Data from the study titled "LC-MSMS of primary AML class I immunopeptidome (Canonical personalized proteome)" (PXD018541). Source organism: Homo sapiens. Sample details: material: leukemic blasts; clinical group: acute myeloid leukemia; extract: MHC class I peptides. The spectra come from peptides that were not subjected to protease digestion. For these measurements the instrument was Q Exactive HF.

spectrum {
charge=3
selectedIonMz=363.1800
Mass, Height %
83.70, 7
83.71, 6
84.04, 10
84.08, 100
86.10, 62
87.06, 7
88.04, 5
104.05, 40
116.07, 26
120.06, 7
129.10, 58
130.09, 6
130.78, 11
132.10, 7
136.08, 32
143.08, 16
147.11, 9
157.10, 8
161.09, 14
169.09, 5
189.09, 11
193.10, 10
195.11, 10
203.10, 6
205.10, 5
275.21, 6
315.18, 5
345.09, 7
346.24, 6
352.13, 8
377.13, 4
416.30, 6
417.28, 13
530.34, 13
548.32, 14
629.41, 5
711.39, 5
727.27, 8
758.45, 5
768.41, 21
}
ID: STMGYMAAKK 0.99
Calculated mass: 1086.5202 Da | Bonds covered: 8 of 9 | Neutral mass: 1086.518 Da | Residues the ladder does not order: S1-T2
Fragment ions:
84.08 → immonium K-NH3
104.05 → immonium M
129.10 → y1-H2O
130.09 → y1-NH3
136.08 → immonium Y
147.11 → y1
161.09 → a2
189.09 → b2
275.21 → y2
346.24 → y3
352.13 → MGY internal
417.28 → y4
548.32 → y5
711.39 → y6
768.41 → y7